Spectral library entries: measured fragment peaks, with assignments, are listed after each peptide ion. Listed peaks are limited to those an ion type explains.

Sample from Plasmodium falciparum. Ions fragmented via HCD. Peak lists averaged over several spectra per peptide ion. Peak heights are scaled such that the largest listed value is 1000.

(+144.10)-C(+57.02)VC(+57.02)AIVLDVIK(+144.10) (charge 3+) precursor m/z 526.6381
[145.1080,38] (cleaved tag)
[185.1652,101] (int. IV-CO)
[187.1081,72] (int. DV-CO)
[201.1238,38] (int. LD-CO)
[213.1602,52] (int. IV)
[215.1031,33] (int. DV)
[229.1189,84] (int. LD)
[291.2158,636] (y1)
[305.1411,65] (b1)
[328.1874,124] (int. VLD)
[404.2102,105] (b2)
[404.3000,740] (y2)
[503.3689,367] (y3)
[536.2443,36] (a3)
[564.2404,243] (b3)
[607.2828,66] (a4)
[618.3959,504] (y4)
[635.2778,1000] (b4)
[720.3663,73] (a5)
[731.4807,274] (y5)
[748.3621,745] (b5)
[830.5482,95] (y6)
[847.4307,264] (b6)
[1075.5409,63] (b8)
ID confidence: confident

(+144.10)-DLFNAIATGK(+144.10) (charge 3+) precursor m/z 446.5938
[145.0990,61] (int. AT-CO)
[145.1085,231] (cleaved tag)
[157.1344,63] (int. AI-CO)
[173.0931,47] (int. AT)
[185.1296,32] (int. AI)
[225.1472,45] (y3²⁺)
[251.6607,53] (y4-H2O²⁺)
[260.1380,410] (b1)
[262.1204,35] (int. FN)
[291.2168,613] (y1)
[345.2282,103] (a2)
[348.2388,903] (y2)
[373.2229,530] (b2)
[431.2772,48] (y3-H2O)
[449.2874,590] (y3)
[492.2977,195] (a3)
[502.3148,236] (y4-H2O)
[520.2922,290] (b3)
[520.3246,569] (y4)
[606.3414,99] (a4)
[633.4102,29] (y5)
[634.3366,1000] (b4)
[677.3793,61] (a5)
[705.3744,511] (b5)
ID confidence: confident

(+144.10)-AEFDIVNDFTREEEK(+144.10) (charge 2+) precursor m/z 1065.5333
[145.1084,78] (cleaved tag)
[188.1531,23] (a1)
[216.1459,52] (b1)
[291.2152,213] (y1)
[317.1948,34] (a2)
[345.1894,92] (b2)
[402.2479,63] (y2-H2O)
[420.2582,82] (y2)
[464.2635,71] (a3)
[492.2578,134] (b3)
[531.2890,31] (y3-H2O)
[541.7840,35] (y7²⁺)
[549.3003,57] (y3)
[607.2850,1000] (b4)
[660.3318,31] (y4-H2O)
[678.3433,40] (y4)
[692.3754,42] (a5)
[720.3691,182] (b5)
[762.3953,86] (y11²⁺)
[819.4401,71] (b6)
[819.9104,15] (y12²⁺)
[820.4316,22] (b6+i)
[834.4437,26] (y5)
[893.4434,31] (y13²⁺)
[933.4843,25] (b7)
[935.4901,18] (y6)
[1048.5039,48] (b8)
[1056.5289,55] (precursor-H2O²⁺)
[1057.0253,94] (precursor-NH3²⁺)
[1082.5582,88] (y7)
[1197.5873,23] (y8)
[1311.6300,42] (y9)
[1410.6926,39] (y10)
ID confidence: confident

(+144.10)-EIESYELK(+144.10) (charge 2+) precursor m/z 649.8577
[136.0756,151] (Y immonium)
[145.1088,322] (cleaved tag)
[246.1564,95] (a1)
[274.1518,65] (b1)
[291.2147,1000] (y1)
[404.2991,306] (y2)
[515.3329,47] (y3-H2O)
[516.2823,139] (b3)
[533.3434,91] (y3)
[603.3080,68] (b4)
[696.4060,70] (y4)
[783.4366,142] (y5)
[895.4171,73] (b6)
[912.4799,82] (y6)
[1025.5609,60] (y7)
ID confidence: confident

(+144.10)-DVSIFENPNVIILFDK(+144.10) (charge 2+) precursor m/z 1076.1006
[145.1087,293] (cleaved tag)
[212.1036,173] (int. NP)
[260.1372,409] (b1)
[291.2159,1000] (y1)
[311.1724,332] (int. PNV)
[331.2123,135] (a2)
[359.2065,343] (b2)
[406.2438,312] (y2)
[424.2579,140] (int. PNVI)
[428.2272,644] (b3-H2O)
[446.2384,889] (b3)
[537.3432,146] (int. PNVII)
[541.3110,866] (b4-H2O)
[553.3137,425] (y3)
[559.3248,406] (b4)
[666.3976,381] (y4)
[678.4003,375] (a5)
[706.3930,365] (b5)
[779.4833,356] (y5)
[835.4336,372] (b6)
[892.5698,136] (y6)
[931.4718,141] (b7-H2O)
[949.4772,464] (b7)
[1202.7330,347] (y9)
ID confidence: confident

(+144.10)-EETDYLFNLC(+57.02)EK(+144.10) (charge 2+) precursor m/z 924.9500
[102.0553,115] (E immonium)
[136.0762,605] (Y immonium)
[145.1085,398] (cleaved tag)
[228.1351,108] (int. NL)
[246.1577,170] (a1)
[261.1577,75] (int. LF)
[262.1194,107] (int. FN)
[274.1530,251] (b1)
[291.2158,1000] (y1)
[375.2024,92] (a2)
[402.2474,110] (y2-H2O)
[403.1963,200] (b2)
[420.2599,197] (y2)
[504.2448,76] (b3)
[580.2896,327] (y3)
[619.2717,710] (b4)
[693.3735,173] (y4)
[754.3427,107] (a5)
[782.3342,336] (b5)
[807.4177,177] (y5)
[895.4218,159] (b6)
[954.4874,262] (y6)
[1067.5697,128] (y7)
[1230.6385,115] (y8)
ID confidence: confident